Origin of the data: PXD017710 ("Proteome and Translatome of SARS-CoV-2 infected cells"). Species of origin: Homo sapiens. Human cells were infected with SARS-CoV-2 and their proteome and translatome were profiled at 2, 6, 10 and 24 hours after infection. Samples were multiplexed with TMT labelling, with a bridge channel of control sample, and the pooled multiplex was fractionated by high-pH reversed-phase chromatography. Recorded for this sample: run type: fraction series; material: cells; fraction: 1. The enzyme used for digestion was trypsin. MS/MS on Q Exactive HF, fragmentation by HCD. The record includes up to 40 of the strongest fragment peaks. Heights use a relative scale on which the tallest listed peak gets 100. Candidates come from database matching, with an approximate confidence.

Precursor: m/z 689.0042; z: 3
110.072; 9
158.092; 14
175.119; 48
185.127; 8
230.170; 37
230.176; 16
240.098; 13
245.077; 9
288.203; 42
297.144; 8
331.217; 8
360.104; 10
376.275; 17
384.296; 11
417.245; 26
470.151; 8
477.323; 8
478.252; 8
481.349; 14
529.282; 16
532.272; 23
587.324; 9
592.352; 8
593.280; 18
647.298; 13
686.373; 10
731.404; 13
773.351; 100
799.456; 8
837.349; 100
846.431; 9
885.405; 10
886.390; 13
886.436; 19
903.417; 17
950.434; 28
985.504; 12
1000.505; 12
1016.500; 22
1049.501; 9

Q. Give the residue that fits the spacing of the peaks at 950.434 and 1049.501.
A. A residue mass of 99.068, that of valine (V), matches the observed gap of 99.067.

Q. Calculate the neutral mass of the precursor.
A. From (m/z − 1.00728) × 3 we get 2063.991 Da.

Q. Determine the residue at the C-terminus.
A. Residue: arginine (R).

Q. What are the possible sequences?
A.
1. (tmt)-TM(ox)DEDIVIQQDDEIR (prob. 99%)

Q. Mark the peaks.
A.
| m/z | ion |
|---|---|
| 158.092 | y1-NH3 |
| 175.119 | y1 |
| 230.170 | intact tag |
| 245.077 | internal DE |
| 288.203 | y2 |
| 331.217 | b1 |
| 360.104 | internal DED |
| 417.245 | y3 |
| 478.252 | b2 |
| 529.282 | b3-CH4SO |
| 532.272 | y4 |
| 593.280 | b3 |
| 647.298 | y5 |
| 773.351 | b5-CH4SO |
| 837.349 | b5 |
| 885.405 | y7-H2O |
| 886.390 | y7-NH3 |
| 886.436 | b6-CH4SO |
| 903.417 | y7 |
| 950.434 | b6 |
| 985.504 | b7-CH4SO |
| 1016.500 | y8 |
| 1049.501 | b7 |

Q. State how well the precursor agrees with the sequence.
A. The calculated value is m/z 689.0034, and the resulting error is +1.1 ppm.

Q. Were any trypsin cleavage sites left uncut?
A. Missed cleavages: none.